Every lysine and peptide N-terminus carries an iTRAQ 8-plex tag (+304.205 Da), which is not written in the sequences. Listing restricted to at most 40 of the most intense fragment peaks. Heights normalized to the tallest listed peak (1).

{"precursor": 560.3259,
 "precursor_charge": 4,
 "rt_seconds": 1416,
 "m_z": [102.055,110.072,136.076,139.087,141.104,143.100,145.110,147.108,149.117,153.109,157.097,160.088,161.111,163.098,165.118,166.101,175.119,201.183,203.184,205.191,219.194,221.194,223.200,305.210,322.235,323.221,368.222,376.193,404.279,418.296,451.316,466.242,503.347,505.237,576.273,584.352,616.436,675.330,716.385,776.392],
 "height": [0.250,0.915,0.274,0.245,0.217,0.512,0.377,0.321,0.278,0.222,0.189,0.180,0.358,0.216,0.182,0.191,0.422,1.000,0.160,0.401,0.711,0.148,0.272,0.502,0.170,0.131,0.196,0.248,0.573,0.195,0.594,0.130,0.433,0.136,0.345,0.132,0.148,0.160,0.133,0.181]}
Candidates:
* VVLEDGKLTVAEGSGR 99%
Formula: C83[13C]14H168N26[15N]2O31; Matched intensity: 29%; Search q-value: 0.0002; Protein's organism: Acanthochromis polyacanthus; Precursor neutral mass: 2237.274 Da; Order not shown by the fragments: E4-L8, S14-G15
Labelled peaks: 102.055 (imm(E)), 160.088 (y3++), 175.119 (y1+), 305.210 (cleaved tag), 376.193 (y4+), 404.279 (b1+), 503.347 (b2+), 505.237 (y5+), 576.273 (y6+), 616.436 (b3+), 675.330 (y7+), 776.392 (y8+)

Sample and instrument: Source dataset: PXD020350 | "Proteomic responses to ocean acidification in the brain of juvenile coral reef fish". Species: Acanthochromis polyacanthus. Recorded for this sample: material: whole brain; time: juvenile, 5 weeks old; extract: protein, tryptic peptides, SCX fractionated; mixed channels: control and elevated CO2 (short-term, long-term, inter-generational) for sensitive and tolerant parental phenotypes. Proteolysis was carried out with trypsin. Mass spectrometer used: Q Exactive HF.